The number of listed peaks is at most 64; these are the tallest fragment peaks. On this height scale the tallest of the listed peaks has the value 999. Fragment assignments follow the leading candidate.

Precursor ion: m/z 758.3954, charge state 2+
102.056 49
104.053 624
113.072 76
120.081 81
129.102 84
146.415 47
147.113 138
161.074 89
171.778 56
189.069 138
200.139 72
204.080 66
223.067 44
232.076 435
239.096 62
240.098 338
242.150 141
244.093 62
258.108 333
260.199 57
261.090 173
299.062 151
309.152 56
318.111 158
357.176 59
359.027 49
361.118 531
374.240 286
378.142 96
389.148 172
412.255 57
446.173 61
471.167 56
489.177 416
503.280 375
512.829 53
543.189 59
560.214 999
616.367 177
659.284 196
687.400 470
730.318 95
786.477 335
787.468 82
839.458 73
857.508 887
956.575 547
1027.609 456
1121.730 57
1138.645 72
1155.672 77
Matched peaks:
* 102.056 = imm(E)
* 104.053 = imm(M)
* 129.102 = y1-H2O
* 147.113 = y1
* 161.074 = a2
* 189.069 = b2
* 260.199 = y2
* 318.111 = b3
* 357.176 = internal-IEN
* 374.240 = y3
* 389.148 = internal-MEQ
* 446.173 = b4
* 503.280 = y4
* 616.367 = y5
* 687.400 = y6
* 730.318 = b7
* 786.477 = y7
Best hit: GMEQAVNVAIENLK
Confidence: 0.99
Alternative assignments: none found
Mods: none
Formula: C64H110N18O22S
Precursor mass error: -0.0 ppm
Intensity explained: 33%
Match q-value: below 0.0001
From protein: Chaperonin GroEL (GroEL, A0A166U626)
Precursor neutral mass: 1514.776 Da

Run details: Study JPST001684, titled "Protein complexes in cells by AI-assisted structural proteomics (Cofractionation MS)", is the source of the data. The sample under study is from Bacillus subtilis subsp. subtilis str. 168. The sample: strain: 168. The digesting enzyme was trypsin. The data come from Q Exactive.